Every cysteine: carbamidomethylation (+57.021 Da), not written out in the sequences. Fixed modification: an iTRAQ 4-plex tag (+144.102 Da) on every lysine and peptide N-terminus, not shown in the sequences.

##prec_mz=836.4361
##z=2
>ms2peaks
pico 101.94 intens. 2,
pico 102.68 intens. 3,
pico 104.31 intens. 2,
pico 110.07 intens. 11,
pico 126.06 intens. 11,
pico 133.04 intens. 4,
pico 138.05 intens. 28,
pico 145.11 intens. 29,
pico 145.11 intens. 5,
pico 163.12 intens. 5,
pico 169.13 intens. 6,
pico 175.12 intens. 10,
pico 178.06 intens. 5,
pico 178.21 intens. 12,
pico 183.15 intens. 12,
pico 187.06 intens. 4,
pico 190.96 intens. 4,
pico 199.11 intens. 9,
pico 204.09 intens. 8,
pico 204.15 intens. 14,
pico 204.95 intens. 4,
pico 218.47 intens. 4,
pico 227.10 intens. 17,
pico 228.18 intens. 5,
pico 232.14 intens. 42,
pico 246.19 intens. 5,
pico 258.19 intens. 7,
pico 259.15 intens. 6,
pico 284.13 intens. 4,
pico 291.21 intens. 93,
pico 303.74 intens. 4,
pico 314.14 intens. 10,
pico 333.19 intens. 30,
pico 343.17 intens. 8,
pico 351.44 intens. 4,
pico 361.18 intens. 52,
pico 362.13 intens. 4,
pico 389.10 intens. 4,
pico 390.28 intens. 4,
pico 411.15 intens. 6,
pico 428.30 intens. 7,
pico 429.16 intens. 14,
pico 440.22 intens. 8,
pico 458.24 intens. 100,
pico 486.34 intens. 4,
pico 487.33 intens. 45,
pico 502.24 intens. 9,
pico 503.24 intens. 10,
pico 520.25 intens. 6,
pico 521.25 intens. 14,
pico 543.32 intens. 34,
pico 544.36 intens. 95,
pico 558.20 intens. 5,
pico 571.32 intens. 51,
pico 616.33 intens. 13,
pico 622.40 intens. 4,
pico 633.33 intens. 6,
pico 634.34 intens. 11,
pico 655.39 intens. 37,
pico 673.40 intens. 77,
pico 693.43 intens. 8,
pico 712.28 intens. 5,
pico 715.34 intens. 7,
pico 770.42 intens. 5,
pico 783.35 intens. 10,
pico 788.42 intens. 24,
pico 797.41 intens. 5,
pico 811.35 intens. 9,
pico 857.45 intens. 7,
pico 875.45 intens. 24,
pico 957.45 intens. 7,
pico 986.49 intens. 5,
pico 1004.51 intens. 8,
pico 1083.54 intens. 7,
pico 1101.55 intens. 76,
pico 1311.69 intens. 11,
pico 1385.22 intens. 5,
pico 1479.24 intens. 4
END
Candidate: SEPIPESN(deam)EGPVK
Posterior probability: 99%
Calculated monoisotopic mass: 1670.8607 Da
Precursor error: -1.8 ppm
Matched intensity: 75%
Backbone bonds with an ion: 12 of 12
Source protein: Protein disulfide-isomerase A3 (Pdia3, P27773)
Protein positions: 367-379
Neutral mass: 1670.858 Da
Matched peaks: 145.11 [intact tag]; 199.11 [internal EP-28]; 204.15 [a1]; 227.10 [internal EP]; 232.14 [b1]; 284.13 [internal EGP]; 291.21 [y1]; 314.14 [internal PES]; 333.19 [a2]; 343.17 [b2-18]; 361.18 [b2]; 390.28 [y2]; 429.16 [internal PESN(deam)]; 440.22 [b3-18]; 458.24 [b3]; 487.33 [y3]; 543.32 [a4]; 544.36 [y4]; 558.20 [internal PESN(deam)E]; 571.32 [b4]; 655.39 [y5-18]; 673.40 [y5]; 770.42 [y6-18]; 788.42 [y6]; 797.41 [b6]; 857.45 [y7-18]; 875.45 [y7]; 986.49 [y8-18]; 1004.51 [y8]; 1083.54 [y9-18]; 1101.55 [y9]; 1311.69 [y11]

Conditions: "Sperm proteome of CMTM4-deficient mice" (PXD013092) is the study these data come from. The specimen is from Mus musculus. Sample conditions: material: sperm; itraq mix: Cmtm4 knockout and wild type. Cleaved with trypsin. The mass spectrometer used for acquisition was Q Exactive.